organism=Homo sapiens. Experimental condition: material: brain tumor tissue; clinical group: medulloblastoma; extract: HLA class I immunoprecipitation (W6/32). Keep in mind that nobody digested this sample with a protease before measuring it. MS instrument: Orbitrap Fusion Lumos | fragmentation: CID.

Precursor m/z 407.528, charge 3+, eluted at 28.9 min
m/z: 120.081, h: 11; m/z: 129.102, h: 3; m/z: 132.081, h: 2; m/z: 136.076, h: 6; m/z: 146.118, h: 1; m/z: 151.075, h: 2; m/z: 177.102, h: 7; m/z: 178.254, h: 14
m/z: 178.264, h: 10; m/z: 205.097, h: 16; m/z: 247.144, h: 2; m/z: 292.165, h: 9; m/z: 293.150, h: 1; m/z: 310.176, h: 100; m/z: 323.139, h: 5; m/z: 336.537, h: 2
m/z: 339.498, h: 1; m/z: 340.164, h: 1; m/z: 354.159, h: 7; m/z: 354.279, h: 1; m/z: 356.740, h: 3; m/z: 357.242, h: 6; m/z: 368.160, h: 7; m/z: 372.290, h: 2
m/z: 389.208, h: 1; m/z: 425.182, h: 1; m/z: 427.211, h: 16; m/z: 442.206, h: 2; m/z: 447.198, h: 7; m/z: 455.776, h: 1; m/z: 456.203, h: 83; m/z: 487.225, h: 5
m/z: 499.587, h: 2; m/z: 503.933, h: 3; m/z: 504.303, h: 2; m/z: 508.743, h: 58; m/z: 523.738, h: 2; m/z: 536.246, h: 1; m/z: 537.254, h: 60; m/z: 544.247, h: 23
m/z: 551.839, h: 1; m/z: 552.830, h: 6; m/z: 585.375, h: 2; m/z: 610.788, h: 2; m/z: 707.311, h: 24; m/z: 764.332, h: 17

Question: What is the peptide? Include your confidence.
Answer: FGYGGRASDYK
ID confidence: confident, 99%
Also possible: none

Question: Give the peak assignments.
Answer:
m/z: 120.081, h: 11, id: F immonium; m/z: 129.102, h: 3, id: y(1)-H2O; m/z: 132.081, h: 2, id: ?; m/z: 136.076, h: 6, id: Y immonium; m/z: 146.118, h: 1, id: ?; m/z: 151.075, h: 2, id: ?; m/z: 177.102, h: 7, id: a(2); m/z: 178.254, h: 14, id: ?
m/z: 178.264, h: 10, id: ?; m/z: 205.097, h: 16, id: b(2); m/z: 247.144, h: 2, id: ?; m/z: 292.165, h: 9, id: y(2)-H2O; m/z: 293.150, h: 1, id: y(2)-NH3; m/z: 310.176, h: 100, id: y(2); m/z: 323.139, h: 5, id: ?; m/z: 336.537, h: 2, id: ?
m/z: 339.498, h: 1, id: y(9)^3; m/z: 340.164, h: 1, id: a(3); m/z: 354.159, h: 7, id: ?; m/z: 354.279, h: 1, id: ?; m/z: 356.740, h: 3, id: ?; m/z: 357.242, h: 6, id: ?; m/z: 368.160, h: 7, id: b(3); m/z: 372.290, h: 2, id: ?
m/z: 389.208, h: 1, id: ?; m/z: 425.182, h: 1, id: b(4); m/z: 427.211, h: 16, id: y(8)^2; m/z: 442.206, h: 2, id: ?; m/z: 447.198, h: 7, id: b(9)-H2O^2; m/z: 455.776, h: 1, id: ?; m/z: 456.203, h: 83, id: b(9)^2; m/z: 487.225, h: 5, id: ?
m/z: 499.587, h: 2, id: ?; m/z: 503.933, h: 3, id: ?; m/z: 504.303, h: 2, id: ?; m/z: 508.743, h: 58, id: y(9)^2; m/z: 523.738, h: 2, id: ?; m/z: 536.246, h: 1, id: ?; m/z: 537.254, h: 60, id: y(10)^2; m/z: 544.247, h: 23, id: ?
m/z: 551.839, h: 1, id: ?; m/z: 552.830, h: 6, id: ?; m/z: 585.375, h: 2, id: ?; m/z: 610.788, h: 2, id: parent^2; m/z: 707.311, h: 24, id: ?; m/z: 764.332, h: 17, id: ?